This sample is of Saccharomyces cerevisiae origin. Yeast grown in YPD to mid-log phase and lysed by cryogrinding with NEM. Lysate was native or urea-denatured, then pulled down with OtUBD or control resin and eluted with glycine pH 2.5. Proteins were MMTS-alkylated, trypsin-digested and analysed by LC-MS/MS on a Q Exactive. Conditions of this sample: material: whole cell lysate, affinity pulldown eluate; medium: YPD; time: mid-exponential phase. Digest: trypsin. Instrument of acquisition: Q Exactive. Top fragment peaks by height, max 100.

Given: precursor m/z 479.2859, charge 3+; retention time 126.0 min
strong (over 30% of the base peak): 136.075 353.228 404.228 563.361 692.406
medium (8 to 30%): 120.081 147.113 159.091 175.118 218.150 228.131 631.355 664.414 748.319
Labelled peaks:
147.113,y1
218.150,y2
404.228,y3
631.355,y5
353.228,b3
563.361,b5
692.406,b6
664.414,a6
159.091,immonium W
Assignment: RPVPLEINIWAK
Probability: 0.99
PTMs: none
Monoisotopic mass: 1434.8347 Da
Share of listed intensity explained: 79%
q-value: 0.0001
Source protein: Antiviral helicase SKI2 (SKI2, P35207)
Precursor neutral mass: 1434.836 Da